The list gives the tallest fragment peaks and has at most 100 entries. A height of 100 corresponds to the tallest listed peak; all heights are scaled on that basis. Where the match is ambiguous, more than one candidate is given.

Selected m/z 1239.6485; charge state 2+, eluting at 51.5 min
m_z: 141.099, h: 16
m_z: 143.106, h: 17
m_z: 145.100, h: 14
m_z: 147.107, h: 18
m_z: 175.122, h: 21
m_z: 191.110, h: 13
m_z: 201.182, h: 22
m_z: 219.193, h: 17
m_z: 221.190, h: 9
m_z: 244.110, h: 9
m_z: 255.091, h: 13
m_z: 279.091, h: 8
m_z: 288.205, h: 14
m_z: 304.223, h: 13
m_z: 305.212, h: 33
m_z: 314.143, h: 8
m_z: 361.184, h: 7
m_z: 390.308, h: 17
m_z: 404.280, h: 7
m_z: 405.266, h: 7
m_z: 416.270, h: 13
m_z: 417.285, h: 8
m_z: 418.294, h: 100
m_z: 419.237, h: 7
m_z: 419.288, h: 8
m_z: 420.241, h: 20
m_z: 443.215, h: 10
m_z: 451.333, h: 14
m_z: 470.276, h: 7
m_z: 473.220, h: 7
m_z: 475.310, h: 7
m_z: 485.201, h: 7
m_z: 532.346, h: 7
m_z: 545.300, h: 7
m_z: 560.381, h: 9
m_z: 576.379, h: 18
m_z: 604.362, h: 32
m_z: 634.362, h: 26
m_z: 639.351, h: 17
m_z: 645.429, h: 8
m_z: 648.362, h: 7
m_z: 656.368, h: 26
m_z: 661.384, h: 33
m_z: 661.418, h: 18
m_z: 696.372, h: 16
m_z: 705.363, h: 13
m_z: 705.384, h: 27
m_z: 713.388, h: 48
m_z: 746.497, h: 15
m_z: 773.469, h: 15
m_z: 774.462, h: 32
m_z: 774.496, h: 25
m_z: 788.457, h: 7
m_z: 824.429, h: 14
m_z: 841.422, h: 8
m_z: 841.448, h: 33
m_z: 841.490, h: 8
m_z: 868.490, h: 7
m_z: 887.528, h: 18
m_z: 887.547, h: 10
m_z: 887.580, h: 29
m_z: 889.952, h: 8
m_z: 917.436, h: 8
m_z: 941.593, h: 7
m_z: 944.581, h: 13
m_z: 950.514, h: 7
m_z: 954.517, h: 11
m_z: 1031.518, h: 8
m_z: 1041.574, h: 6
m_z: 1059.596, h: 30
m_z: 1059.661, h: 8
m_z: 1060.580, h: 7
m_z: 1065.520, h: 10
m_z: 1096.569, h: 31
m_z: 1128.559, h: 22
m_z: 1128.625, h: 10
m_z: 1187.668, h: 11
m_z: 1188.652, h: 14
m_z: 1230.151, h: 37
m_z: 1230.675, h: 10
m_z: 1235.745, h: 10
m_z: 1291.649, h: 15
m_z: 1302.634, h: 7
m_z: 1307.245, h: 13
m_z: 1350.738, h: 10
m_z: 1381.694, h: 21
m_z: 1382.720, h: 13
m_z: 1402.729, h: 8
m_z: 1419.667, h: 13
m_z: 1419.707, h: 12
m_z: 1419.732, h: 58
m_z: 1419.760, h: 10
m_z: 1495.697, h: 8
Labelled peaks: 175.122 [y1 +R] | 288.205 [y2 +I] | 656.368 [y6] | 713.388 [y7 +G] | 841.448 [y8 +Q] | 1041.574 [y10 +SI] | 1291.649 [y12 +YS] | 1419.732 [y13 +Q] | 418.294 [b1 +[iTRAQ8plex]-I] | 774.496 [b4 +WGI] | 887.580 [b5 +L] | 944.581 [b6 +G] | 1059.596 [b7 +D] | 1187.668 [b8 +Q] | 1350.738 [b9 +Y] | 639.351 [y6-NH3] | 696.372 [y7-NH3] | 824.429 [y8-NH3] | 1419.760 [b10-H2O] | 390.308 [a1] | 576.379 [a2] | 1230.675 [precursor-H2O 2+] | 470.276 [int. WGIL] | 305.212 [cleaved tag]
Match: [iTRAQ8plex]-IWGILGDQYSSIQGPPSSIR, probability 0.99
PTMs: an iTRAQ 8-plex tag on the N-terminus
Elemental formula: C105[13C]7H176N29[15N]O33
Monoisotopic mass: 2477.3221 Da
Precursor mass error: -16.0 ppm
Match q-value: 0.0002
Stretches of unproven order: W2-I4, S11-I12, P15-S18

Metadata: The origin of the sample is Arachis hypogaea. Sample conditions: run type: fraction series; material: shell; extract: high-pH reversed-phase peptide fraction; itraq channels: mixed treatment conditions. The digesting enzyme was trypsin. MS instrument: TripleTOF 5600.